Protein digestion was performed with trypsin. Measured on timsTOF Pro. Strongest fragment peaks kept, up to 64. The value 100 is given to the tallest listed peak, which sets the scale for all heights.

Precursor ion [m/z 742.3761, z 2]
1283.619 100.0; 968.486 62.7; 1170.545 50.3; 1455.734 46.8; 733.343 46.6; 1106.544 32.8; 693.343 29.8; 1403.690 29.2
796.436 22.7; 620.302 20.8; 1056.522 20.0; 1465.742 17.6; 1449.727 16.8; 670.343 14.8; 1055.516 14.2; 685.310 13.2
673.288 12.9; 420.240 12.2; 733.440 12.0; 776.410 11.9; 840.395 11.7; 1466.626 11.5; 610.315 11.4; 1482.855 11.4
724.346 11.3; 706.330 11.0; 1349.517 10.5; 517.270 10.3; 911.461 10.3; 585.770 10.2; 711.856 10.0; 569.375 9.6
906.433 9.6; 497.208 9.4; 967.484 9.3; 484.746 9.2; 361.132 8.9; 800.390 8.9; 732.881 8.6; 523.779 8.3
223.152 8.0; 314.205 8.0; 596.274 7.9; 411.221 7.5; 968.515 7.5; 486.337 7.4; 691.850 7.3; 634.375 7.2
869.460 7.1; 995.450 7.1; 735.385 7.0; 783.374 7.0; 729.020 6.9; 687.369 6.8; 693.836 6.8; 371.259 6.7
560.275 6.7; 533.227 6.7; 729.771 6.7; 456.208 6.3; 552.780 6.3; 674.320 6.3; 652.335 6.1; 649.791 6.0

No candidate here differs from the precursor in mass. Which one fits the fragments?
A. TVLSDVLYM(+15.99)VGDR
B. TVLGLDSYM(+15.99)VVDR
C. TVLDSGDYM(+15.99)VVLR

TVLDSGDYM(+15.99)VVLR, candidate C.

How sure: 0.99
Peak annotations:
b3	314.205
b4-H2O	411.221
y8++	484.746
y4	486.337
y5-CH4SO	569.375
y10++	585.770
y12++	691.850
y6	796.436
y7	911.461
y8	968.486
y9	1055.516
y10-CH4SO	1106.544
y10	1170.545
y11	1283.619